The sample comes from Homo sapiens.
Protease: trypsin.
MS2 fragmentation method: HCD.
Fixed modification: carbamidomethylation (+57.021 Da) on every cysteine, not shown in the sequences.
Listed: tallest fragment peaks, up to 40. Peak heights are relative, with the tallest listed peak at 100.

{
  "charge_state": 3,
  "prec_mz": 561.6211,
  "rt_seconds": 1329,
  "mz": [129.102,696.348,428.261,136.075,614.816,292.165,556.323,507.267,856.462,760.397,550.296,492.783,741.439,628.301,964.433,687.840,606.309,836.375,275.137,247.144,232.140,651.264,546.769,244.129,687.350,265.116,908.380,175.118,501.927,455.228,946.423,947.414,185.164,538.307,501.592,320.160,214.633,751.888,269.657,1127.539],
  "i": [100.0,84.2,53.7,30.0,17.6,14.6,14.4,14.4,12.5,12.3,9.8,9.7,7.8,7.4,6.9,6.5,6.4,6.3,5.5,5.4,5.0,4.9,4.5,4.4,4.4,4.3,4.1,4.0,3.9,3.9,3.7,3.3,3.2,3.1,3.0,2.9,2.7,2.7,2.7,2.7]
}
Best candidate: YKYEDKDGKQPVGR
Confidence: high
Error: -0.5 ppm
Share of listed intensity explained: 67%
Bond coverage: 11 of 13
Precursor neutral mass: 1681.841 Da
Peaks accounted for: 136.08 is immonium Y, 175.12 is y1, 214.63 is y4++, 232.14 is y2, 244.13 is internal-DK, 275.14 is b2-NH3, 292.17 is b2, 428.26 is y4, 455.23 is b3, 492.78 is y9++, 507.27 is y13+++, 550.30 is y10++, 556.32 is y5, 606.31 is y11-NH3++, 614.82 is y11++, 628.30 is b10++, 687.35 is y12-H2O++, 687.84 is y12-NH3++, 696.35 is y12++, 741.44 is y7, 751.89 is y13-NH3++, 760.40 is y13++, 856.46 is y8, 1127.54 is b9